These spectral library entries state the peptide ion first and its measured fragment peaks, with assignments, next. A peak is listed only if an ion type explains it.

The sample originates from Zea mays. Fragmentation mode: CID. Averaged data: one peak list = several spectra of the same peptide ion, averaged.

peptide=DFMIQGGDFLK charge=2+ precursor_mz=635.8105
235.103[259] (a2)
263.097[306] (b2)
377.138[46] (internal GGDF)
394.136[328] (b3)
407.258[72] (y3)
507.220[89] (b4)
522.284[40] (y4)
579.305[103] (y5)
746.371[134] (y7-H2O)
747.357[469] (y7-NH3)
764.382[1000] (y7)
877.466[744] (y8)
1008.504[349] (y9)
ID confidence: near certain